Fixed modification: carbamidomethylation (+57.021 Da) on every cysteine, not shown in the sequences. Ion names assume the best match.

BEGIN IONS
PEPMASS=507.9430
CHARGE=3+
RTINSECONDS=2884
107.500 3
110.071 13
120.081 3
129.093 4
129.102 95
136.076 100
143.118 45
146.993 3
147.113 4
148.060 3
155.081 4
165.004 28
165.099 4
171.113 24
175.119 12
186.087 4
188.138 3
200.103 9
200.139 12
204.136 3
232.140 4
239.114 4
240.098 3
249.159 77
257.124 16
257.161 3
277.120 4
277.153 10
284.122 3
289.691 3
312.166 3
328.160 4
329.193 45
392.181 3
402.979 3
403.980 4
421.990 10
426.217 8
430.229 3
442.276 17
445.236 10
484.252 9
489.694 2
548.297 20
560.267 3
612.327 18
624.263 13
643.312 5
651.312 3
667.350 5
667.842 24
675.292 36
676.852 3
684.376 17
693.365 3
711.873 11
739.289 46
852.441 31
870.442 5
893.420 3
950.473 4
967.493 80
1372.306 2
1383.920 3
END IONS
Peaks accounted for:
175.12: y1 +R
232.14: y2 +G
329.19: y3 +P
165.10: y3 2+
442.28: y4 +L
684.38: y7 +GGQ
870.44: y9 +GE
967.49: y10 +P
484.25: y10 2+
548.30: y11 2+ +K
612.33: y13 2+ +GA
711.87: y15 2+ +AQ
171.11: b2 +VA
312.17: y3-NH3
667.35: y7-NH3
950.47: y10-NH3
667.84: y14-NH3 2+
143.12: a2
155.08: PG internal
186.09: QG internal
200.10: AQ internal
200.14: AK internal
257.12: AQG internal
257.16: GAK internal
284.12: PGE internal
328.16: AQGA internal
Likeliest peptide: VAQGAKPGEGGQLPGR
How sure: 99%
Alternatives: none found
Mods: none
Calculated monoisotopic mass: 1520.8059 Da
Precursor neutral mass: 1520.807 Da
Order not shown by the fragments: G4-A5, G8-E9, G10-Q12

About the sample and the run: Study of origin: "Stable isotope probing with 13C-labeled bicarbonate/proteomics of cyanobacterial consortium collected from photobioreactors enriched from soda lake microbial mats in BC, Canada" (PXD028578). organism=Phormidium sp. OSCR. The sample: material: cell pellet; treatment: 13C-bicarbonate (2% 13C); setting: stirred photobioreactor, 16:8 h light:dark. Enzyme: trypsin. The peptide ions were fragmented by HCD; the mass spectrometer was Q Exactive.